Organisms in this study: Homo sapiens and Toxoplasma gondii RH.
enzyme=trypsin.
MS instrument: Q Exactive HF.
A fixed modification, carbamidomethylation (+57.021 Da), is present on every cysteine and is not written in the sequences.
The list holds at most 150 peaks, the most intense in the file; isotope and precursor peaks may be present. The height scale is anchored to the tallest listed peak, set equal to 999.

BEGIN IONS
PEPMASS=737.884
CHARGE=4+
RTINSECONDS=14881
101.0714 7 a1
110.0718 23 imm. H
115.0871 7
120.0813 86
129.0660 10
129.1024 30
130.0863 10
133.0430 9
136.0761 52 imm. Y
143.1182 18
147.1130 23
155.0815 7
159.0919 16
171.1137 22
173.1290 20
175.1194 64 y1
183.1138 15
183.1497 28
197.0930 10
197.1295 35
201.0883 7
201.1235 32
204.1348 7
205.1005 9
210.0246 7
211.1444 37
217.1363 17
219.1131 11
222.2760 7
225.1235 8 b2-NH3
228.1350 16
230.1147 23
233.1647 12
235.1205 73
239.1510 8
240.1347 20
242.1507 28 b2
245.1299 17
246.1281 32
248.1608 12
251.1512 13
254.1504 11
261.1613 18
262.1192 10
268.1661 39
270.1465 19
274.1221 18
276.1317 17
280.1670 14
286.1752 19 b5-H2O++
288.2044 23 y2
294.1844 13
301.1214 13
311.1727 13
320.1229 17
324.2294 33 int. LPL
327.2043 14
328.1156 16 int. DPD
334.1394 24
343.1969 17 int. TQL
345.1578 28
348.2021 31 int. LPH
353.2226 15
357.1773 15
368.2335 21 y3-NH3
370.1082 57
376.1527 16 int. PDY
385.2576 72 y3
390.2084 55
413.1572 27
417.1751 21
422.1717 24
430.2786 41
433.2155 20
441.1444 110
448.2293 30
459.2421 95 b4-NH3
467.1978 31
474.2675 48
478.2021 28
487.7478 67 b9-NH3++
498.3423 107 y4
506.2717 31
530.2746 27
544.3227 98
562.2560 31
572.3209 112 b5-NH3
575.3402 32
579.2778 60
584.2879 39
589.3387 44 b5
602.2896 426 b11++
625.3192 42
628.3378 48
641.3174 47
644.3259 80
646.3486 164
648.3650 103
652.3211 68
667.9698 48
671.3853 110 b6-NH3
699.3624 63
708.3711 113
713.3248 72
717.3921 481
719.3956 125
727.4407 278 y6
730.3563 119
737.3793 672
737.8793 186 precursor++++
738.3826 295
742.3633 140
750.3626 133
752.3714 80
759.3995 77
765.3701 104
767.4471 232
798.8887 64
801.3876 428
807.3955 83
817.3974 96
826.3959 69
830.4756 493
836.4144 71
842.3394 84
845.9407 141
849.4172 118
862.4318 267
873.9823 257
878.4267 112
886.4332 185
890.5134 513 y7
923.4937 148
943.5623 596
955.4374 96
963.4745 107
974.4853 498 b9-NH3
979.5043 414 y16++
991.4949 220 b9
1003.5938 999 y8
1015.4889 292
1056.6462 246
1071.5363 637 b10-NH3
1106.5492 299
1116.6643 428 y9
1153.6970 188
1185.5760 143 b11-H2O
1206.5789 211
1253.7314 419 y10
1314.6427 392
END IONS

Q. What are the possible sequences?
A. QLPHIVGMDPDYAEEHILYTQLPLR
Assignment confidence: confident, 99%

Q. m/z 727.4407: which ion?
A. m/z: 727.4407 | Ion: y6 | Description: the last 6 residues (TQLPLR), charge 1+

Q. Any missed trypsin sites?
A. No missed cleavages.

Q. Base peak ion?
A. m/z 1003.5938 is y8: the last 8 residues (LYTQLPLR), charge 1+.

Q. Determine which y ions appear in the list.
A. y1, y2, y3, y4, y6, y7, y8, y9, y10 and y16.